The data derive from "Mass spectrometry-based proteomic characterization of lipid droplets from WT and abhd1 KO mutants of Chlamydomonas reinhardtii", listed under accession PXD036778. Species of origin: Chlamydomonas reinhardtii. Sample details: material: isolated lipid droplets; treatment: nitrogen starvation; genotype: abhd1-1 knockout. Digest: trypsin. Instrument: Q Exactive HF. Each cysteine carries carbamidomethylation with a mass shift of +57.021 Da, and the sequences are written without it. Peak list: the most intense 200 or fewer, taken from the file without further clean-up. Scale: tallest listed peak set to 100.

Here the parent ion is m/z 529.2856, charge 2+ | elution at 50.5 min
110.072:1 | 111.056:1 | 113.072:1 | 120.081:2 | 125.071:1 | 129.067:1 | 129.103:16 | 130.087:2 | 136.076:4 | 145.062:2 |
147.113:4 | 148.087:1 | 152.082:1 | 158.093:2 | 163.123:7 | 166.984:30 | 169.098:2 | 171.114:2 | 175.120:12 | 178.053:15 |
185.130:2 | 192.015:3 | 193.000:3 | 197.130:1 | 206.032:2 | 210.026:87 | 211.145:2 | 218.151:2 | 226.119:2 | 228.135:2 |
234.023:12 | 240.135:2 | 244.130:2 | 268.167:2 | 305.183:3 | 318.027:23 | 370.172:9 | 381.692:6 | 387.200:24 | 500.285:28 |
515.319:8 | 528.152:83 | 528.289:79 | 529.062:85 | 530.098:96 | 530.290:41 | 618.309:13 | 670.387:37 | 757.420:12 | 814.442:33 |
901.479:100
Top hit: GVSGSGLLPDR (confidence 99%)
Modified residues: none; Molecular formula: C44H76N14O16; Calculated monoisotopic mass: 1056.5564 Da; Mass error: +0.3 ppm; Share of listed intensity explained: 31%; Bonds covered: 7 of 10; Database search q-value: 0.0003; Protein match: Partial AB-hydrolase lipase domain-containing protein (CHLRE_12g541352v5, A0A2K3D712); Precursor neutral mass: 1056.557 Da; Order not fixed by the main ion series: G1-V2, G6-L7, P9-D10
Matched peaks: 129.10 a2, 145.06 internal SG, 158.09 y1-17, 171.11 internal GL, 175.12 y1, 211.15 internal LP, 226.12 b3-18, 244.13 b3, 370.17 b5-18, 387.20 y3, 500.29 y4, 670.39 y6, 757.42 y7, 814.44 y8, 901.48 y9